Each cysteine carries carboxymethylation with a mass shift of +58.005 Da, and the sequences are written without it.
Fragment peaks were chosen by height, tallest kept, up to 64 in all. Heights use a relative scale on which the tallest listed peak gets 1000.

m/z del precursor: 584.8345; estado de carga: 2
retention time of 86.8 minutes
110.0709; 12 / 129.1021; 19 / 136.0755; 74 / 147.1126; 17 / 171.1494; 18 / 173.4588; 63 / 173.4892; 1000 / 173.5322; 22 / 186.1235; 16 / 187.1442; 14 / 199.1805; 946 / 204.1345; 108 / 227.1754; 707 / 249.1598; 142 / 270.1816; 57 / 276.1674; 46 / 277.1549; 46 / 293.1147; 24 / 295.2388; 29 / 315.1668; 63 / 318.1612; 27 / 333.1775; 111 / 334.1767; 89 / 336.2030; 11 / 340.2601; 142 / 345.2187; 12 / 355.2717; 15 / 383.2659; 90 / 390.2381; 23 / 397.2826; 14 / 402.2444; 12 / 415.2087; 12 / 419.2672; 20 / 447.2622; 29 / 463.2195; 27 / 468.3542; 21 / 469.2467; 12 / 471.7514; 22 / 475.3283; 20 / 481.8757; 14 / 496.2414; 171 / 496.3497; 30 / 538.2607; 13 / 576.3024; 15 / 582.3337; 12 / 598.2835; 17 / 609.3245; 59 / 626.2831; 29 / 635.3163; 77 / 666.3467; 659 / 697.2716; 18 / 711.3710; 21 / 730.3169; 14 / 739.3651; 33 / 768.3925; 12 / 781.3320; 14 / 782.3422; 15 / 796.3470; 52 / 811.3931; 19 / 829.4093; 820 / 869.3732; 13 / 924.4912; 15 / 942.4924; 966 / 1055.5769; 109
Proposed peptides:
- LLLYGLYEGK 0.99
Chemical formula: C57H89N11O15; Monoisotopic mass: 1167.6540 Da; Precursor error: +0.4 ppm; Bond coverage: 9 of 9; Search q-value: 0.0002; Neutral mass: 1167.654 Da
Assigned peaks: y1 (147.11); y2 (204.13); y3 (333.18); y4 (496.24); y5 (609.32); y6 (666.35); y7 (829.41); y7++ (415.21); y8 (942.49); y8++ (471.75); y9 (1055.58); b2 (227.18); b3 (340.26); y1-H2O (129.10); y2-H2O (186.12); y3-H2O (315.17); y7-H2O (811.39); y8-H2O (924.49); a2 (199.18); internal LY-CO (249.16); internal LY (277.15); internal YE (293.11); internal LYG (334.18); internal LLY (390.24); internal LLYG (447.26); internal GLYE (463.22); imm. Y (136.08)

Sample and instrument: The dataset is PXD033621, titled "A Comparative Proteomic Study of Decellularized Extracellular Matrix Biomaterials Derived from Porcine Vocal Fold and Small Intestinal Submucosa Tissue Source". The sample was obtained from Sus scrofa. The sample: material: small intestinal submucosa; treatment: decellularized (commercial). Cleaved with trypsin. Instrument of acquisition: Orbitrap Fusion.